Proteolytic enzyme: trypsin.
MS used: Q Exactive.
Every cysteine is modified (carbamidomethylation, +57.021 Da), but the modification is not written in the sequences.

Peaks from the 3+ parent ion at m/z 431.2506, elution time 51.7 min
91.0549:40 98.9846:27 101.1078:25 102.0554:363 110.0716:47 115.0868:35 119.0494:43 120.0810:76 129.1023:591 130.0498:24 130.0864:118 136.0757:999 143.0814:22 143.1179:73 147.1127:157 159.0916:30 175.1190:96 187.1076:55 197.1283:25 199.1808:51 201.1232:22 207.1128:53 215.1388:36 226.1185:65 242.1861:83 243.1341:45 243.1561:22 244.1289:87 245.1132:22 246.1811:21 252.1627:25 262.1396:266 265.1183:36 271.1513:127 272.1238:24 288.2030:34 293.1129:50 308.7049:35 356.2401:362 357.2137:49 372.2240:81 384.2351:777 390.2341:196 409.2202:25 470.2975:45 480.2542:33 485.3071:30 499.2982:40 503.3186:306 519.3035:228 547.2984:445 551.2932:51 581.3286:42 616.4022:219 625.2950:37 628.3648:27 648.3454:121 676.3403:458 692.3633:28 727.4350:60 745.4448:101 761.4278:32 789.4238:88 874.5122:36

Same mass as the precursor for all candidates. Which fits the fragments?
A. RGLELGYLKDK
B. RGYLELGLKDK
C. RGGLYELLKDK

The answer is C, RGGLYELLKDK. The b and y ion matches total 6 for A, 6 for B and 13 for C.

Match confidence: confident, 99%
Explained peaks:
147.1127  y1
262.1396  y2
390.2341  y3
503.3186  y4
252.1627  y4(2+)
616.4022  y5
308.7049  y5(2+)
745.4448  y6
271.1513  b3
384.2351  b4
547.2984  b5
676.3403  b6
789.4238  b7
129.1023  y1-H2O
130.0864  y1-NH3
244.1289  y2-H2O
245.1132  y2-NH3
372.2240  y3-H2O
187.1076  y3-NH3(2+)
485.3071  y4-H2O
727.4350  y6-H2O
243.1561  a3
356.2401  a4
519.3035  a5
648.3454  a6
761.4278  a7
215.1388  internal-EL-CO
242.1861  internal-LK
243.1341  internal-EL
265.1183  internal-YE-CO
293.1129  internal-YE
357.2137  internal-LKD
470.2975  internal-LLKD
101.1078  immonium K
102.0554  immonium E
136.0757  immonium Y